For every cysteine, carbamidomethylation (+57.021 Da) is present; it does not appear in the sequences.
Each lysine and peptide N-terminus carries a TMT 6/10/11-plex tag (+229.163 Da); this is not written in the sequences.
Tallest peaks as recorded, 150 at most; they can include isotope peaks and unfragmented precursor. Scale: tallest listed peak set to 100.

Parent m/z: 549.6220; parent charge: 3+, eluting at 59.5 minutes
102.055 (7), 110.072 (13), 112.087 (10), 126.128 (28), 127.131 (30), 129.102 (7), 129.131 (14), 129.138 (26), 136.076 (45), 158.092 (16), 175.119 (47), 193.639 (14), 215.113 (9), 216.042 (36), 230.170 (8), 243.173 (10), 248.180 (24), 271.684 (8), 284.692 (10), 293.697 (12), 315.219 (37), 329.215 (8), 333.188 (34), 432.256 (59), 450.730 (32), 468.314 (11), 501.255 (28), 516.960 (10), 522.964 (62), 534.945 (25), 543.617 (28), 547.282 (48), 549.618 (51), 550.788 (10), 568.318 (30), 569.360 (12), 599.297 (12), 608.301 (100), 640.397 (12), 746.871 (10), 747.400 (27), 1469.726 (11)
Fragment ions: y1 175.12; y3 333.19; y4 432.26; y5 547.28; y7 747.40; b1++ 193.64; b2++ 243.17; b3++ 293.70; b4++ 329.22; b5++ 450.73; b6++ 501.26; b8++ 608.30; y1-NH3 158.09; y2-NH3 215.11; b2-NH3 468.31; b3-NH3 569.36; b3-H2O++ 284.69; b4-NH3 640.40; b8-H2O++ 599.30; prec-H3PO4+++ 516.96; prec-H2O+++ 543.62; prec+++ 549.62; imm R-NH3 112.09; imm Y 136.08; imm Y(ph) 216.04; cleaved tag 230.17; reporter 126.13; reporter 127.13; reporter 129.13; reporter 129.14
ID: RVTAY(+79.97)TVDVTGR (confidence 99%)
PTMs: phosphorylation on Y5
Elemental formula: C65[13C]4H117N19[15N]O24P
Precursor error: +3.0 ppm
Intensity explained: 76%
Protein match: Neuroblast differentiation-associated protein AHNAK (AHNAK, Q09666)
Order not fixed by the main ion series: T10-G11

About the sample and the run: Sample origin: Homo sapiens. Tryptic digestion, phosphotyrosine immunoprecipitation followed by IMAC enrichment; label-free LC-MS/MS on a Q Exactive. Sample details: material: epithelial cells; health: HER2-positive breast cancer; extract: phosphotyrosine immunoprecipitation and IMAC phosphopeptide enrichment. Proteins were proteolysed with trypsin. The mass spectrometer used was Q Exactive, with HCD as the fragmentation method.